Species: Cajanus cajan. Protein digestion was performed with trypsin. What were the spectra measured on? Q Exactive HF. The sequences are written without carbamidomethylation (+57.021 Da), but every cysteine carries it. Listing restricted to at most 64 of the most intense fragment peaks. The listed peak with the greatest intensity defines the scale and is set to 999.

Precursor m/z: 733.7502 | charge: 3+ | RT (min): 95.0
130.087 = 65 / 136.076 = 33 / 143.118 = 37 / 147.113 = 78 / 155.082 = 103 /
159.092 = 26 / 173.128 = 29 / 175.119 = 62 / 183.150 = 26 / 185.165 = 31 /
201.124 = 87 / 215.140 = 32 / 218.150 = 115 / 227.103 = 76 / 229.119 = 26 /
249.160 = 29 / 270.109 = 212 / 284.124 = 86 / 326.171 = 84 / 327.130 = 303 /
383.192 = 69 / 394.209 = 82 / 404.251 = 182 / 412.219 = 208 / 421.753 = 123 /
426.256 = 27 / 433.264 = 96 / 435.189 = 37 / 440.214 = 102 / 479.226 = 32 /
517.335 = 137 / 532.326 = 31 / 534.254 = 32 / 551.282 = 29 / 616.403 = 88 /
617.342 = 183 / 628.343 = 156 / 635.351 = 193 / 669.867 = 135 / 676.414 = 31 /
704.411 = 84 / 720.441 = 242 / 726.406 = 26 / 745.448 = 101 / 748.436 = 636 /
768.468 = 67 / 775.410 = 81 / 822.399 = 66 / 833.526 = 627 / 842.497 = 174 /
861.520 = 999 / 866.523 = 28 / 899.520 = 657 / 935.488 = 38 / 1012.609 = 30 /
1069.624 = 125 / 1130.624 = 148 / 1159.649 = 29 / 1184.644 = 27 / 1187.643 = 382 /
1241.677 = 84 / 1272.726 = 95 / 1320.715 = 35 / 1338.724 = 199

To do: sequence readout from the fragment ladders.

The neutral mass of the precursor (m/z 733.7502, 3+) is 2198.229 Da.

y ladder from the C-terminus, baseline water + proton = 19.018:
y1 147.113: +128.095 = K
y2 218.150: +71.037 = A
y4 404.251: +186.101 = possibly S + V (order not shown)
y5 517.335: +113.084 = L/I
y6 616.403: +99.068 = V
y7 745.448: +129.045 = E
y8 842.497: +97.049 = P
y9 899.520: +57.023 = G
y10 1012.609: +113.089 = L/I
y11 1069.624: +57.015 = G
y12 1184.644: +115.020 = D
y13 1241.677: +57.033 = G
y14 1338.724: +97.047 = P
Difference between MH+ and the last y ion: 860.51 = an unresolved gap

b series, read from the N-terminus, beginning at a proton (1.007):
b? 635.351: +634.344 = an unresolved gap
b? 748.436: +113.085 = L/I
b? 861.520: +113.084 = L/I
b? 1130.624: +269.104 = an unresolved gap
b? 1187.643: +57.019 = G

The steps fix {634.344}LLPGDGLGPEVL{186.101}AK, where a mass stands for residues that they leave open. Mass does not tell L from I, so L stands for either.

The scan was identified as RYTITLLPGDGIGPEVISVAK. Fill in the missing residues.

RYTIT accounts for the 634.344 gap (calc. 634.344).
SV accounts for the 186.101 gap (calc. 186.100).
The whole peptide comes to 2198.231 Da, against 2198.229 measured.

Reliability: very strong, 99%
Peak assignments: y1 +K 147.113, y2 +A 218.150, y4 +SV 404.251, y5 +I 517.335, y6 +V 616.403, y7 +E 745.448, y8 +P 842.497, y8^2 421.753, y9 +G 899.520, y10 +I 1012.609, y11 +G 1069.624, y12 +D 1184.644, y13 +G 1241.677, y14 +P 1338.724, y14^2 669.867, y15^2 +L 726.406, b5 635.351, b6 +L 748.436, b7 +L 861.520, b10 +PGD 1130.624, b11 +G 1187.643, y1-17 130.087, y2-17 201.124, y14-18 1320.715, b5-18 617.342, a6 720.441, a7 833.526, a11 1159.649, int PG 155.082, int TI 215.140, int PE 227.103, int EV 229.119, int PGD 270.109, int GPE 284.124, int PEV 326.171, int PGDG 327.130, int LPGD 383.192, int PGDGI 440.214, immonium Y 136.076